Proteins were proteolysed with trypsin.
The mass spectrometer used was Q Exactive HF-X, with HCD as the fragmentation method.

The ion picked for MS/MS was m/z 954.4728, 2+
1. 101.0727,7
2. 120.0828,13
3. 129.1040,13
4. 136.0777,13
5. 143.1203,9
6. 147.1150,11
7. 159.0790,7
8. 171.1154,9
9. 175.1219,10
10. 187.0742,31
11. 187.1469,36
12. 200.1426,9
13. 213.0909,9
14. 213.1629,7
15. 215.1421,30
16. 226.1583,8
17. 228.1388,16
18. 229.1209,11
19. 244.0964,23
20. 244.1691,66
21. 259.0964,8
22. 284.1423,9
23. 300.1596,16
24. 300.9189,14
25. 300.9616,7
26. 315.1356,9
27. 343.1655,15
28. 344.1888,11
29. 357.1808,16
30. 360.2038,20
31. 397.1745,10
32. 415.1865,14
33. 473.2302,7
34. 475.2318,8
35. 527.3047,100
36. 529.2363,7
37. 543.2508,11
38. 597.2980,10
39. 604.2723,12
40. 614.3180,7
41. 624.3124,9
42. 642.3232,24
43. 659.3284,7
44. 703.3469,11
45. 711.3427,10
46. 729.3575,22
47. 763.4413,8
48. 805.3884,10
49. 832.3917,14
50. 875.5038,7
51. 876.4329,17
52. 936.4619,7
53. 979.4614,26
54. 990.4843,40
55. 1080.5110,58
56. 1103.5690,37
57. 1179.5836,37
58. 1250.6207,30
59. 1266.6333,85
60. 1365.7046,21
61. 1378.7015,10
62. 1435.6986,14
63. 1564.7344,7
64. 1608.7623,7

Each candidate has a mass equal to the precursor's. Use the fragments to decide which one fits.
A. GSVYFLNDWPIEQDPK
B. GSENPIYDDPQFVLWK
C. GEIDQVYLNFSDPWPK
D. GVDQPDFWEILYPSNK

GEIDQVYLNFSDPWPK (C). Matched b and y ions stand at 2 for A, 1 for B, 14 for C and 2 for D.

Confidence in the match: 99%
Identified fragments: 101.0727 -> Imm-Q, 120.0828 -> Imm-F, 129.1040 -> y(1)-H2O, 136.0777 -> Imm-Y, 147.1150 -> y(1), 159.0790 -> a(2), 187.0742 -> b(2), 200.1426 -> int QV-CO, 213.0909 -> int DP, 226.1583 -> y(2)-H2O, 228.1388 -> int QV, 229.1209 -> int ID, 244.0964 -> int DQ, 244.1691 -> y(2), 284.1423 -> int PW, 300.1596 -> b(3), 343.1655 -> int DQV, 357.1808 -> int IDQ, 397.1745 -> b(4)-H2O, 415.1865 -> b(4), 527.3047 -> y(4), 543.2508 -> b(5), 624.3124 -> b(6)-H2O, 642.3232 -> b(6), 805.3884 -> b(7), 876.4329 -> y(7), 990.4843 -> y(8), 1103.5690 -> y(9), 1179.5836 -> b(10), 1266.6333 -> y(10), 1365.7046 -> y(11)